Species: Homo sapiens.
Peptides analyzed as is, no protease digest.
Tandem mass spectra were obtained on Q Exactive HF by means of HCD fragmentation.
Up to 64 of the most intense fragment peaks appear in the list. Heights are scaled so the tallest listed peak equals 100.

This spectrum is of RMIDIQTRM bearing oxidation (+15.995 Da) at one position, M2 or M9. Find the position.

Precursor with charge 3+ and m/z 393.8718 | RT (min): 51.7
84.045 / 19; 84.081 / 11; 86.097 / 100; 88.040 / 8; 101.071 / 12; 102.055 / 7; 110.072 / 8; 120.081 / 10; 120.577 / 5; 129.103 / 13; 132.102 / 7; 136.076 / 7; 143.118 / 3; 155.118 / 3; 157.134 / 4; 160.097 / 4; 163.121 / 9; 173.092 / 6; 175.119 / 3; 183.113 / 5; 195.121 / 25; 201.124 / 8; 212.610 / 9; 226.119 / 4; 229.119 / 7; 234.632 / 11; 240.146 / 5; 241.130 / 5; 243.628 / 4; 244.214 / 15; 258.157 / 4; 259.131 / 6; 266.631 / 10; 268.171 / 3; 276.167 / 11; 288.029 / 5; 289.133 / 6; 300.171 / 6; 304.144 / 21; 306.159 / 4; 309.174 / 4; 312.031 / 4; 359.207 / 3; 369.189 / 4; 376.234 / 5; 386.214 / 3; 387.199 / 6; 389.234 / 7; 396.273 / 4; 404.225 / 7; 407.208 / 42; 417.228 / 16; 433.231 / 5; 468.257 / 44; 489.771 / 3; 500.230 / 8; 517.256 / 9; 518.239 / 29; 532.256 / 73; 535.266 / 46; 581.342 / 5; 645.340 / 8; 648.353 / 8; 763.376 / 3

The signal assigned to y3 at 407.208, b4 at 532.256 and y4 at 535.266 is compatible with M2 and not with M9. The modification sits at M2, so the peptide is RM[+15.9949]IDIQTRM.

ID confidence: 0.99
Peaks accounted for:
* 86.097 = L/I immonium
* 532.256 = b4
* 535.266 = y4
* 468.257 = b4-CH4SO
* 407.208 = y3
* 518.239 = y4-NH3
* 304.144 = b2
* 84.045 = Q-NH3 immonium
* 417.228 = b3
* 101.071 = Q immonium
* 266.631 = b4++
* 517.256 = y4-H2O
* 648.353 = y5
* 88.040 = D immonium
* 201.124 = internal ID-CO
* 645.340 = b5
* 229.119 = internal ID
* 389.234 = a3
* 259.131 = y4-H2O++
* 289.133 = y2-NH3
* 387.199 = b6++
* 240.146 = b2-CH4SO
* 581.342 = b5-CH4SO
* 306.159 = y2
* 258.157 = internal TR
* 763.376 = y6
* 386.214 = internal QTR